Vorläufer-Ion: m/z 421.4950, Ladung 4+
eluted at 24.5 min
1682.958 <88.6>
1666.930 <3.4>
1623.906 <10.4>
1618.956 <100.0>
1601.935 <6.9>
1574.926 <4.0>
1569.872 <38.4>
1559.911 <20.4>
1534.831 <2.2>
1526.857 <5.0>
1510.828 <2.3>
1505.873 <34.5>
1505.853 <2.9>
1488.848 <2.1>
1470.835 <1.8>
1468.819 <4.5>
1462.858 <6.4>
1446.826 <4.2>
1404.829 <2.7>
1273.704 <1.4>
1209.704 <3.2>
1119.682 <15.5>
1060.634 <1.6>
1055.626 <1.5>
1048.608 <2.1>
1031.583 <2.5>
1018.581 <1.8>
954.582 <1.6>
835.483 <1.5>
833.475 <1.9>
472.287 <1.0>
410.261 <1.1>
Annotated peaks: 1018.581 (y9); 1273.704 (y12 +PGT); 1526.857 (y14 +PR); 410.261 (b3 +RPR); 835.483 (b8); 1048.608 (b10 +GR); 472.287 (y4-CH4SO); 954.582 (y9-CH4SO); 1055.626 (y10-CH4SO); 1209.704 (y12-CH4SO); 1462.858 (y14-CH4SO); 1031.583 (b10-NH3); 1534.831 (b14-NH3); 1682.958 (precursor)
First choice: RPRPGTGLGRVM[+15.9949]RTL
Match confidence: probable, 90%
Modifications: oxidation on M12
Formula: C70H127N27O19S
Calculated monoisotopic mass: 1681.9522 Da
Explained intensity: 32%
Protein match: Transmembrane emp24 domain-containing protein 9 (TMED9, Q9BVK6)
Location: 11-25
Species: Homo sapiens
Measured neutral mass: 1681.951 Da

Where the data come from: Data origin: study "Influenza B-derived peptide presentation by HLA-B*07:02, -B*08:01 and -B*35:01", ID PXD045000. Derived from Homo sapiens. Recorded for this sample: strain: C1R.B*07:02; material: B-lymphoblastoid cells; genotype: transfected with HLA-B*07:02; treatment: uninfected; extract: HLA class I peptides immunopurified with W6/32 antibody; fraction: pool 1. The spectra come from peptides that were not subjected to protease digestion. MS/MS acquired on Q Exactive.